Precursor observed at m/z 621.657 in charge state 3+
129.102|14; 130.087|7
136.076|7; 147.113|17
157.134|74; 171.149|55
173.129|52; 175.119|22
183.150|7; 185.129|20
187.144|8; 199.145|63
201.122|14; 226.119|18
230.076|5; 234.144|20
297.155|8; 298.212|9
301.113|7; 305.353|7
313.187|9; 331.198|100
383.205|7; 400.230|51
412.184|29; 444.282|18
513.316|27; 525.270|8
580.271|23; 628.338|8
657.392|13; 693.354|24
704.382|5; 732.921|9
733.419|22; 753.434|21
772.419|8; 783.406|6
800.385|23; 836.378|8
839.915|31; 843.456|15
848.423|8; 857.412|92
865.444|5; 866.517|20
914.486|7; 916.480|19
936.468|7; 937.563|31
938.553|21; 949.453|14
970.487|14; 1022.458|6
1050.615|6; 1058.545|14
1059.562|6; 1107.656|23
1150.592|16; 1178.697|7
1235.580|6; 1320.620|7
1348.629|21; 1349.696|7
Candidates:
1. SIPAPQADLIGGDDLPQR 99%
Share of listed intensity explained: 31% | Protein: Arf-GAP domain-containing protein (BJF96_g2776, A0A2J8C9Q9) | Observed mass: 1861.949 Da
Interpreted peaks: y1 175.119, y3 400.230, y4 513.316, y5 628.338, y7 800.385, y8 857.412, y9 970.487, y15++ 783.406, b2 201.122, y3-NH3 383.205, a2 173.129, internal-GGD 230.076, internal-APQ 297.155, internal-PQAD 412.184, internal-PQADL 525.270, internal-PAPQAD 580.271

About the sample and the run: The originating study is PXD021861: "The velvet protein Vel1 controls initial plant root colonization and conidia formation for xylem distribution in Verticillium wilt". Sample organism: Verticillium dahliae JR2. Sample details: strain: JR2; material: vegetative mycelium; medium: potato dextrose medium; time: 72 h growth; extract: GFP-Trap affinity pull-down eluate. The peptides result from digestion with trypsin. Setup: Q Exactive HF, HCD.